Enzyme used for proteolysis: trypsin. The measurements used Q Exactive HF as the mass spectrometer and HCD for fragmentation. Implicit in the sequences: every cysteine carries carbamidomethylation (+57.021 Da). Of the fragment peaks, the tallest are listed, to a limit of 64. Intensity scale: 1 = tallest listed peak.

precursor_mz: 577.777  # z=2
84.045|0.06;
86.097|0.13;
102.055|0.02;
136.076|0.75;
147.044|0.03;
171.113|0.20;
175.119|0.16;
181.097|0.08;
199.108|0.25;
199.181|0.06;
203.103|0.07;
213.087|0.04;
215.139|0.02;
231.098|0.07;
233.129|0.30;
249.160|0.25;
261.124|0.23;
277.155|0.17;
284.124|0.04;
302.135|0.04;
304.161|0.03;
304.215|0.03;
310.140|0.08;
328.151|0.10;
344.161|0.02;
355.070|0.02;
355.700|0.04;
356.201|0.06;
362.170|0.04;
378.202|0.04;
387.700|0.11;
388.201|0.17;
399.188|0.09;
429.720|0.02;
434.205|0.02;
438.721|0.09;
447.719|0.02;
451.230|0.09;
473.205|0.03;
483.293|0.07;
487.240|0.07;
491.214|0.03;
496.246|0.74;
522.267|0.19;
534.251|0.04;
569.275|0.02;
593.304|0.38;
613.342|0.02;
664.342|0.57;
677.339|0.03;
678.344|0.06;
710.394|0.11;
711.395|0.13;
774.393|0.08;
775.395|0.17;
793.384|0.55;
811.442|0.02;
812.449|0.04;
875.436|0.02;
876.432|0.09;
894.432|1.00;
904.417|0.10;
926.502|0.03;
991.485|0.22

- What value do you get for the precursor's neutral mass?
  1153.539 Da, calculated as (m/z − 1.00728) × 2.

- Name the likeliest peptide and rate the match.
  * YPTEAAAFER: high, 99%

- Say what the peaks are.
  imm(E-18)	84.05
imm(E)	102.06
imm(Y)	136.08
int. PT-28	171.11
y(1)	175.12
int. PT-18	181.10
int. PT	199.11
int. TE-28	203.10
int. TE-18	213.09
int. TE	231.10
a(2)	233.13
b(2)	261.12
int. TEA-18	284.12
int. TEA	302.14
y(2)	304.16
int. PTE-18	310.14
int. PTE	328.15
b(3)-18	344.16
b(3)	362.17
int. PTEA	399.19
y(3)-17	434.21
y(8)^2+	447.72
y(3)	451.23
b(4)-18	473.21
y(9)-18^2+	487.24
b(4)	491.21
y(9)^2+	496.25
y(4)	522.27
y(5)	593.30
y(6)	664.34
y(7)	793.38
y(8)	894.43
y(9)	991.49
Likely co-fragmented peptide: YLTPGGLQM[Oxidation]R, charge 2, m/z 576.30; its peaks: b(2) 277.16, b(3) 378.20, y(6) 677.34, y(7) 774.39, y(8) 875.44